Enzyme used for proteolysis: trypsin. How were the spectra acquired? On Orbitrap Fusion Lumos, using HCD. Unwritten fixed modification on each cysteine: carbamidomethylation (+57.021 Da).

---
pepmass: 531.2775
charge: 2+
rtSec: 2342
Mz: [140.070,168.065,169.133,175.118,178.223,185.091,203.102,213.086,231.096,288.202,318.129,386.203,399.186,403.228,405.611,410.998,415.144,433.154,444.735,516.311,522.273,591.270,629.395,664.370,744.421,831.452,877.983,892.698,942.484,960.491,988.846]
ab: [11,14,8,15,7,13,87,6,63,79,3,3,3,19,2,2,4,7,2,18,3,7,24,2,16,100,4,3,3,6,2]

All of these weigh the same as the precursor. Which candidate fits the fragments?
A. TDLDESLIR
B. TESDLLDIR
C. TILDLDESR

B, TESDLLDIR. Matching the b and y ions to the spectrum gives 3 for A, 11 for B and 2 for C.

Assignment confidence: confident, 99%
Identified fragments: 175.118 (y(1) +R) | 288.202 (y(2) +I) | 403.228 (y(3) +D) | 516.311 (y(4) +L) | 629.395 (y(5) +L) | 744.421 (y(6) +D) | 831.452 (y(7) +S) | 960.491 (y(8) +E) | 231.096 (b(2) +TE) | 318.129 (b(3) +S) | 433.154 (b(4) +D) | 386.203 (y(3)-NH3) | 942.484 (y(8)-H2O) | 213.086 (b(2)-H2O) | 415.144 (b(4)-H2O) | 203.102 (a(2)) | 522.273 (parent-H2O++)